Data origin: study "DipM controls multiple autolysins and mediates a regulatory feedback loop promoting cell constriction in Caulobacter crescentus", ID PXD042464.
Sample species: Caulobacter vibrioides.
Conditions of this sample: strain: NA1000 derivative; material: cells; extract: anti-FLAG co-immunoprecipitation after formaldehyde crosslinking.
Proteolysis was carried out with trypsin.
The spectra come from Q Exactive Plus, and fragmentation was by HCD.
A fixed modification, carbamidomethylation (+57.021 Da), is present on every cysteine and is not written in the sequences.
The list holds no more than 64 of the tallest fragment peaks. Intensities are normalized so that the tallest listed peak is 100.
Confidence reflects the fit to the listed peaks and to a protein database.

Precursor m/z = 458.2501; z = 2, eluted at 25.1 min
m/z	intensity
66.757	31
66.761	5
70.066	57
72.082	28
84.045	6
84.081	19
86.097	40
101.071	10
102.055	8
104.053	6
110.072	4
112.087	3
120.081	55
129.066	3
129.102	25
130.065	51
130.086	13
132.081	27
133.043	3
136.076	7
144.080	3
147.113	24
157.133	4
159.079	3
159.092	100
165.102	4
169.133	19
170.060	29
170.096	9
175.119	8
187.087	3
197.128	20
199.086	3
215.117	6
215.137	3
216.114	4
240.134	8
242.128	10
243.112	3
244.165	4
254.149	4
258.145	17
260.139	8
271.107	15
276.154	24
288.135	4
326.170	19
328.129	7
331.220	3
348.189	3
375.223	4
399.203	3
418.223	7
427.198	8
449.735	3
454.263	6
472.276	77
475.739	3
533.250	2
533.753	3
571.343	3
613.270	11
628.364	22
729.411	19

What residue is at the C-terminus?
Residue: lysine (K).

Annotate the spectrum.
70.07 = P immonium, 72.08 = V immonium, 84.05 = E-H2O immonium, 84.08 = K-NH3 immonium, 102.06 = E immonium, 129.10 = y1-H2O, 130.09 = y1-NH3, 147.11 = y1, 159.09 = W immonium, 169.13 = VP-CO internal, 197.13 = VP internal, 254.15 = GVP internal, 258.15 = y2-H2O, 260.14 = a2, 276.15 = y2, 288.14 = b2, 326.17 = PVE internal, 375.22 = y3, 449.74 = parent-NH3^2+, 454.26 = y4-H2O, 472.28 = y4, 571.34 = y5, 628.36 = y6, 729.41 = y7

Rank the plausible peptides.
WTGVPVEK (0.99)

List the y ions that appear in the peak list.
y1, y2, y3, y4, y5, y6 and y7.

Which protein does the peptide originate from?
Chaperone protein ClpB (clpB, Q9A9T4), residues 541 to 548.

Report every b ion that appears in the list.
b2.

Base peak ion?
The ion at m/z 159.092 is W immonium, corresponding to the immonium ion of tryptophan.